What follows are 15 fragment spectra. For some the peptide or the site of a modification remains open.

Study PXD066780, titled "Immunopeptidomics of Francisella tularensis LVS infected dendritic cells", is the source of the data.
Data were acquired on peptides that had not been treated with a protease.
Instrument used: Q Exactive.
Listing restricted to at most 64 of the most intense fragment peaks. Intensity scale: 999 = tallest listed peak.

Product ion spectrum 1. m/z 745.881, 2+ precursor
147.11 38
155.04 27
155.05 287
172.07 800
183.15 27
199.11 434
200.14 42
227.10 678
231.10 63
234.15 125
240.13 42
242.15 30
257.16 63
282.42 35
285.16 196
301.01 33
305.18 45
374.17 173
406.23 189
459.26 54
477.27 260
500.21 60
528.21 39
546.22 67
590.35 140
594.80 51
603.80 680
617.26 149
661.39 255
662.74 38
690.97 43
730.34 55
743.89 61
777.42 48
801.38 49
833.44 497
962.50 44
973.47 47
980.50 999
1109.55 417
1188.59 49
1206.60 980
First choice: GNLPEFGDAIATASK
Est. probability: 0.99
Annotation: 147.11: y1, 155.05: b2-17, 172.07: b2, 199.11: int(PE-28), 227.10: int(PE), 234.15: y2, 257.16: a3, 285.16: b3, 305.18: y3, 374.17: int(PEF), 406.23: y4, 459.26: y5-18, 477.27: y5, 546.22: int(PEFGD), 590.35: y6, 594.80: y12-18^2+, 603.80: y12^2+, 617.26: int(PEFGDA), 661.39: y7, 833.44: y9, 962.50: y10-18, 980.50: y10, 1109.55: y11, 1188.59: y12-18, 1206.60: y12

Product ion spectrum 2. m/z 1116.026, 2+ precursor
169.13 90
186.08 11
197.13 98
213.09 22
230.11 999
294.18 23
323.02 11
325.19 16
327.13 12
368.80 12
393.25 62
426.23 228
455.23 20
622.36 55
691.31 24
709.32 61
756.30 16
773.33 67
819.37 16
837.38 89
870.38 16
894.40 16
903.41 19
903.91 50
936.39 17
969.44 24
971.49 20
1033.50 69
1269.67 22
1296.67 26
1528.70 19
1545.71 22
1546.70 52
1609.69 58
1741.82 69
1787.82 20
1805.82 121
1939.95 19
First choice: GPDGKGM[+15.9949]NPPSYYTQPVPVPN
Est. probability: 0.90
Annotation: 169.13: int(PV-28), 197.13: int(PV), 213.09: y2-17, 230.11: y2, 294.18: int(PVP), 325.19: int(QPV), 327.13: b4, 393.25: int(PVPV), 426.23: y4, 455.23: b5, 622.36: y6, 709.32: b8-64, 756.30: b8-17, 773.33: b8, 870.38: b9, 894.40: b17-18^2+, 903.41: b17^2+, 1609.69: b15, 1741.82: b17-64, 1787.82: b17-18, 1805.82: b17

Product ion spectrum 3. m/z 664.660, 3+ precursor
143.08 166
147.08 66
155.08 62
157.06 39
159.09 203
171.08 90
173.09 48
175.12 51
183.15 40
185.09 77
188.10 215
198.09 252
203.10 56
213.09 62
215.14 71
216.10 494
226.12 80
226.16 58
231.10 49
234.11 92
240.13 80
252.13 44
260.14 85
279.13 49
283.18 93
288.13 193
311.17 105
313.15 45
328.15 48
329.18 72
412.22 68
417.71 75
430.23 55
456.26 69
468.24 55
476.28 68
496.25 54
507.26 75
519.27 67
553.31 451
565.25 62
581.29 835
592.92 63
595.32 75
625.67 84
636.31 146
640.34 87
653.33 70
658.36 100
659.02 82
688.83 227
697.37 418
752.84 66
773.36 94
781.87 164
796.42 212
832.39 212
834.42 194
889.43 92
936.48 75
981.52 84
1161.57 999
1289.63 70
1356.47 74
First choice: NTLTWSQPETHGSPPSPR
Est. probability: 0.99
Annotation: 159.09: imm. W, 175.12: y1, 185.09: int(SP), 188.10: a2, 198.09: b2-18, 203.10: int(ET-28), 213.09: int(ET-18), 215.14: int(TL), 216.10: b2, 226.12: int(QP), 231.10: int(ET), 260.14: int(TW-28), 288.13: int(TW), 311.17: b3-18, 313.15: int(SQP), 328.15: int(PET), 329.18: b3, 412.22: b4-18, 417.71: y8^2+, 430.23: b4, 456.26: y4, 468.24: y9^2+, 553.31: y5, 581.29: y11^2+, 636.31: y12-18^2+, 640.34: y6, 688.83: y13^2+, 697.37: y7, 773.36: y14-17^2+, 781.87: y14^2+, 832.39: y15^2+, 834.42: y8, 1161.57: y11, 1289.63: y12

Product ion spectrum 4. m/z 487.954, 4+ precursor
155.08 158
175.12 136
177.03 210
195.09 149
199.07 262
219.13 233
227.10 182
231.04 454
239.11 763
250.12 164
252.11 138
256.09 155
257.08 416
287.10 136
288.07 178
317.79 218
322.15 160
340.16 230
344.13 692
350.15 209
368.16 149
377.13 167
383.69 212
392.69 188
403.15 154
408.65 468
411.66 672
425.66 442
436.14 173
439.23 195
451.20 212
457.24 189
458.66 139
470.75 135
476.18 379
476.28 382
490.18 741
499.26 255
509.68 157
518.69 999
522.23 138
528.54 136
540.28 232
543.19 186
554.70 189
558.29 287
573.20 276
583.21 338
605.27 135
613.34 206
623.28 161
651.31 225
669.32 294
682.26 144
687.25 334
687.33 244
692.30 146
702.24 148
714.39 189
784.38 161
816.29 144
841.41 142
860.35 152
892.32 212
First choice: PEMHM[+15.9949]YSDTGHSQEQR
Est. probability: 0.55
Other contenders: PEM[+15.9949]HMYSDTGHSQEQR [0.25]; something else [0.20]
Positional isomers that this scan does not fully resolve.
Annotation under the best match: 175.12: y1, 227.10: b2, 383.69: y6-18^2+, 392.69: y6^2+, 403.15: b6^2+, 554.70: b9^2+, 583.21: b10^2+, 784.38: y6, 892.32: b7

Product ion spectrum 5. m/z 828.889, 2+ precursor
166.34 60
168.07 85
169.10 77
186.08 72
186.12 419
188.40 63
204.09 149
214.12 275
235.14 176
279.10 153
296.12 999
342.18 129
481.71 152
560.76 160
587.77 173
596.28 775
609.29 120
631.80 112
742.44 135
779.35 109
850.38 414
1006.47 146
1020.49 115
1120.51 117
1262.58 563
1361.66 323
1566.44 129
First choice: NVQPHSGSQANAAVYN
Est. probability: 0.90
Annotation: 186.12: a2, 214.12: b2, 279.10: y2-17, 296.12: y2, 342.18: b3, 560.76: b11^2+, 587.77: b12-17^2+, 596.28: b12^2+, 631.80: b13^2+, 1006.47: b10, 1120.51: b11, 1262.58: b13, 1361.66: b14

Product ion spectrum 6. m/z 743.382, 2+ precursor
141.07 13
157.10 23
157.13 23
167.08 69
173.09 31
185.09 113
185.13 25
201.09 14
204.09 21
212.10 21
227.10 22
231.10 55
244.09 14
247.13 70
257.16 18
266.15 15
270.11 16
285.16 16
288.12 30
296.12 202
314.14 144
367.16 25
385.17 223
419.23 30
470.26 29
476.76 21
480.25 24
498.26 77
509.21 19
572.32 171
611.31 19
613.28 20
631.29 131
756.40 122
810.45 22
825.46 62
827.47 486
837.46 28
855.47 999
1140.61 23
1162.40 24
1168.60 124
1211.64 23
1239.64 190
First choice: RSQVTPSVPSEALD
Est. probability: 0.90
Annotation: 157.10: int(PS-28), 157.13: int(AL-28), 167.08: int(PS-18), 173.09: int(EA-28), 185.09: int(PS), 185.13: int(AL), 201.09: int(EA), 247.13: y2, 270.11: int(SEA-18), 288.12: int(SEA), 296.12: int(PSE-18), 314.14: int(PSE), 385.17: int(PSEA), 419.23: b8-18^2+, 476.76: b9^2+, 498.26: int(PSEAL), 572.32: b5, 611.31: b12-18^2+, 613.28: y6-18, 631.29: y6, 756.40: b7, 827.47: a8, 837.46: b8-18, 855.47: b8, 1168.60: b11, 1211.64: a12, 1239.64: b12

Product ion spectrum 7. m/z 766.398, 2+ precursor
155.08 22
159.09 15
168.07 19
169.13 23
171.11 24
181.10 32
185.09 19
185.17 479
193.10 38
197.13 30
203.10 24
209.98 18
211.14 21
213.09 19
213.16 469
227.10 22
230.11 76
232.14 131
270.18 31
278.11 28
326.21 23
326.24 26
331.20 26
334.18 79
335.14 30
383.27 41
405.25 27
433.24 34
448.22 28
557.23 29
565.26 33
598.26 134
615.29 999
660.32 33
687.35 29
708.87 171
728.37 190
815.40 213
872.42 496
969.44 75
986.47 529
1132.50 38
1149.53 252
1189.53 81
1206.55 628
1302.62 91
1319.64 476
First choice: IVLGYNGSLPNGDRG
Est. probability: 0.99
Annotation: 171.11: int(LG), 185.17: a2, 211.14: int(LP), 213.16: b2, 232.14: y2, 270.18: int(VLG), 278.11: int(YN), 326.24: b3, 334.18: int(LGY), 335.14: int(GYN), 383.27: b4, 433.24: int(VLGY), 448.22: int(LGYN), 598.26: y6-17, 615.29: y6, 660.32: y13^2+, 728.37: y7, 815.40: y8, 872.42: y9, 969.44: y10-17, 986.47: y10, 1132.50: y11-17, 1149.53: y11, 1189.53: y12-17, 1206.55: y12, 1302.62: y13-17, 1319.64: y13

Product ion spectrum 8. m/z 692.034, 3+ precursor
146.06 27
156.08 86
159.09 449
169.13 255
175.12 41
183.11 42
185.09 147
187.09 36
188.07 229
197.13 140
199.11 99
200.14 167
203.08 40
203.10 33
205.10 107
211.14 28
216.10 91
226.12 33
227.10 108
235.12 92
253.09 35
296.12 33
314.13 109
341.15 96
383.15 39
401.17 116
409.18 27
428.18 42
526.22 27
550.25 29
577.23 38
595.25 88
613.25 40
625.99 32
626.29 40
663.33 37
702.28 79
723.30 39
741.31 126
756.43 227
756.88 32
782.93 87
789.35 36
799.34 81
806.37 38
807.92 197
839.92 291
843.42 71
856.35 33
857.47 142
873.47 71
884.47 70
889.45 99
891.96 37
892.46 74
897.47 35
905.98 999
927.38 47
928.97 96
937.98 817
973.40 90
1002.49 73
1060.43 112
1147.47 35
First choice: AKPVSQMRMATPLLM[+15.9949]RPM
Est. probability: 0.75
Other contenders: AKPVSQMRMATPLLMRPM[+15.9949] [0.10]
Positional isomers that this scan does not fully resolve.
Annotation under the best match: 183.11: b2-17, 200.14: b2, 550.25: y4, 663.33: y5, 807.92: y14-64^2+, 839.92: y14^2+, 873.47: y7, 889.45: y15^2+, 905.98: b16-17^2+, 928.97: y16-18^2+, 937.98: y16^2+

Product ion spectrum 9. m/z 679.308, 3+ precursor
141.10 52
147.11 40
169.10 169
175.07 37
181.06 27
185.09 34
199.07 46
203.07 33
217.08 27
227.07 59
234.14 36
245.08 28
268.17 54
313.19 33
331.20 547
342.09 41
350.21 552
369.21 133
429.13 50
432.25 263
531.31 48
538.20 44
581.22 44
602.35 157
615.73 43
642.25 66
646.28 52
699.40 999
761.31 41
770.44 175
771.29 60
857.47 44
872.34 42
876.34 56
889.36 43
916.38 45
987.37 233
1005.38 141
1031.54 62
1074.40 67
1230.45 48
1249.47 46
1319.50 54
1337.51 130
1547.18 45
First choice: EDDSGRETDSSSAPAVTPSK
Est. probability: 0.99
Annotation: 141.10: int(AP-28), 147.11: y1, 169.10: int(AP), 175.07: int(SS), 185.09: int(PS), 203.07: int(DS), 217.08: a2, 227.07: b2-18, 234.14: y2, 245.08: b2, 268.17: int(PAV), 313.19: y3-18, 331.20: y3, 342.09: b3-18, 350.21: y7^2+, 369.21: int(PAVT), 429.13: b4-18, 432.25: y4, 531.31: y5, 538.20: b10-17^2+, 581.22: b11-18^2+, 602.35: y6, 642.25: b6-18, 699.40: y7, 770.44: y8, 771.29: b7-18, 857.47: y9, 872.34: b8-18, 987.37: b9-18, 1005.38: b9, 1031.54: y11, 1074.40: b10-18, 1319.50: b13-18, 1337.51: b13

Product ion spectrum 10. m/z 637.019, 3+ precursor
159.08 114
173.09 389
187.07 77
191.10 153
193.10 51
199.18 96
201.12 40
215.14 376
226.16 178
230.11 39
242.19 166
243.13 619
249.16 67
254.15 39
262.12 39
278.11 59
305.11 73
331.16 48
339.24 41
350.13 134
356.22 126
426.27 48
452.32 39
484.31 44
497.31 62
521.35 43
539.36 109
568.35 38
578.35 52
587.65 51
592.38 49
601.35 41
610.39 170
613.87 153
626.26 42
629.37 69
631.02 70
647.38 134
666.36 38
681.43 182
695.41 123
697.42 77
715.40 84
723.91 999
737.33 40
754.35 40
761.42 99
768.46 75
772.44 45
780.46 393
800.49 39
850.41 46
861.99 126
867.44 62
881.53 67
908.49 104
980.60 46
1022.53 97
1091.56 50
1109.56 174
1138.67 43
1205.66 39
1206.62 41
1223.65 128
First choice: DAYLGYASAVILRNRVQ
Est. probability: 0.90
Annotation: 159.08: a2, 187.07: b2, 230.11: int(ASA), 350.13: b3, 578.35: y10^2+, 613.87: y11^2+, 631.02: prec-18^3+, 695.41: y12^2+, 715.40: y13-17^2+, 723.91: y13^2+, 780.46: y14^2+, 861.99: y15^2+, 881.53: y7-17, 980.60: y8-17, 1138.67: y10-17

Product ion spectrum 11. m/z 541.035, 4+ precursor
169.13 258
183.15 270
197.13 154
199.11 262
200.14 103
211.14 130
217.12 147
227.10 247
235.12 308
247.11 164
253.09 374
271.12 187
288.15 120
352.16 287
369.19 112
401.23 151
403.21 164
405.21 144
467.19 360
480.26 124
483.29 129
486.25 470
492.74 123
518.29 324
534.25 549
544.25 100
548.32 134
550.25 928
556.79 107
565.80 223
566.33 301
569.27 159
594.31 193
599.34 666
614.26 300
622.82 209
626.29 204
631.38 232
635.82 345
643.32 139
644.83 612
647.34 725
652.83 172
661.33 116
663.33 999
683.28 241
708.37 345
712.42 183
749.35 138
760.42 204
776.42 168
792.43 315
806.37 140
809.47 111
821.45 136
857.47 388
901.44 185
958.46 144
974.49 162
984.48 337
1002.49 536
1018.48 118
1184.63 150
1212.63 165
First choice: SAKPVSQM[+15.9949]RMATPLLMRPM
Est. probability: 0.50
Other contenders: SAKPVSQMRM[+15.9949]ATPLLMRPM [0.35]; something else [0.15]
Positional isomers that this scan does not fully resolve.
Annotation under the best match: 247.11: y2, 403.21: y3, 483.29: b5, 534.25: y4, 647.34: y5, 652.83: b12^2+, 760.42: y6, 857.47: y7

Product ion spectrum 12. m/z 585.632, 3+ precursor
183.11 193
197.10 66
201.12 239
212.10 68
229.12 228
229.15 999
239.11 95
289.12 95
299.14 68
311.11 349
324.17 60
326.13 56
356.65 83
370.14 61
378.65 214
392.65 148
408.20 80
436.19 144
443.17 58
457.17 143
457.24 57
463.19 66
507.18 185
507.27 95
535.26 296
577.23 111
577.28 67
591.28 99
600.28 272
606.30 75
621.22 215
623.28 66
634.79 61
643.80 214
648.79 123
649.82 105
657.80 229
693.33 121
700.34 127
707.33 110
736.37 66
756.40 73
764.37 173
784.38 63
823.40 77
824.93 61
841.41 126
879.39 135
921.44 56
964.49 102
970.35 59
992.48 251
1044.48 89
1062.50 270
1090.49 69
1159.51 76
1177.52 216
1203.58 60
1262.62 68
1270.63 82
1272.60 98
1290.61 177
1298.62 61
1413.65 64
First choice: LDSQYRASAPNSHVPL
Est. probability: 0.90
Annotation: 201.12: a2, 229.12: b2, 229.15: y2, 299.14: int(PNS), 324.17: int(SHV), 436.19: int(PNSH), 535.26: int(SQYR), 921.44: b8, 964.49: a9, 992.48: b9, 1203.58: b11, 1262.62: a12, 1272.60: b12-18, 1290.61: b12

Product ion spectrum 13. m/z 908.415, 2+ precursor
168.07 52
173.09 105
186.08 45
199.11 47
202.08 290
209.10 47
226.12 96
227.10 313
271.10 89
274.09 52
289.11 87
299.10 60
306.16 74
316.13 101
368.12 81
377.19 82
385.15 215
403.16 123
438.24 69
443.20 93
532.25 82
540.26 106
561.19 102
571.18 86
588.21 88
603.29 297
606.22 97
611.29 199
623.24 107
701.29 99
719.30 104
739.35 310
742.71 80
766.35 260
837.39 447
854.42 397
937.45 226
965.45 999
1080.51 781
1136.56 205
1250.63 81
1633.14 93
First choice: NSNSYGIPEPAHAYAQP
Est. probability: 0.90
Annotation: 202.08: b2, 209.10: int(AH), 226.12: y2-18, 227.10: y2-17, 271.10: int(SNS-18), 289.11: int(SNS), 299.10: b3-17, 306.16: int(PAH), 316.13: b3, 377.19: int(PAHA), 385.15: b4-18, 403.16: b4, 443.20: int(AHAY), 532.25: y10-17^2+, 540.26: int(PAHAY), 603.29: int(PEPAHA), 606.22: b6-17, 611.29: int(PAHAYA), 623.24: b6, 719.30: b7-17, 837.39: y8-17, 854.42: y8, 965.45: y9-18, 1080.51: y10, 1250.63: y12

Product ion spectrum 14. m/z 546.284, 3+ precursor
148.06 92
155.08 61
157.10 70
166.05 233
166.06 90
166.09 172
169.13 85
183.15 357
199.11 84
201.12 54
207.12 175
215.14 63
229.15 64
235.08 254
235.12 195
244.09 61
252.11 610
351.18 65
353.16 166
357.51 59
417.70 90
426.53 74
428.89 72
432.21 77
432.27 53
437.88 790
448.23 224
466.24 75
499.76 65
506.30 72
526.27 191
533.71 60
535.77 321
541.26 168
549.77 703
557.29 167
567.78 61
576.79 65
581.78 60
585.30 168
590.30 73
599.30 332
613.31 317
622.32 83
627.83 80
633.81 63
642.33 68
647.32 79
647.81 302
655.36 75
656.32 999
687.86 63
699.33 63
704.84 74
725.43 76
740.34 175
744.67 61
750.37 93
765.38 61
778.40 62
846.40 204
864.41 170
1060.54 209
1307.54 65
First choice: NHTLFHNPHVNPLP
Est. probability: 0.99
Annotation: 207.12: int(PH-28), 215.14: int(TL), 229.15: y2, 235.08: b2-17, 235.12: int(PH), 252.11: b2, 351.18: int(HVN), 353.16: b3, 448.23: b4-18, 466.24: b4, 541.26: b9-17^2+, 549.77: b9^2+, 590.30: b10-18^2+, 599.30: b10^2+, 613.31: b5, 647.32: b11-18^2+, 647.81: b11-17^2+, 656.32: b11^2+, 704.84: b12^2+, 750.37: b6, 846.40: b7-18, 864.41: b7

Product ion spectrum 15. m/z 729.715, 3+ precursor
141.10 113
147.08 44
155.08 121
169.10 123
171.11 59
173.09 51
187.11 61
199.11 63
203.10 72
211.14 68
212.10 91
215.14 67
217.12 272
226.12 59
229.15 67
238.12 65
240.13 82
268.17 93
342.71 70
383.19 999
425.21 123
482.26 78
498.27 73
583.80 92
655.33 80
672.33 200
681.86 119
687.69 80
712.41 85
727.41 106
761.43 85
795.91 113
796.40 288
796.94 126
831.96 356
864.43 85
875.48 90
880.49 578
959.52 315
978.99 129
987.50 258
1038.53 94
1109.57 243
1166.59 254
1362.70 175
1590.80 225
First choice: RKGEQIYYAGPVNNPGLDVP
Est. probability: 0.90
Annotation: 215.14: y2, 226.12: int(AGP), 268.17: int(PGL), 383.19: int(PGLD), 425.21: int(PVNN), 482.26: y5-18, 583.80: b10^2+, 681.86: b12^2+, 712.41: b6, 795.91: b14^2+, 864.43: b16-17^2+, 875.48: b7, 1038.53: b8, 1109.57: b9, 1166.59: b10, 1362.70: b12, 1590.80: b14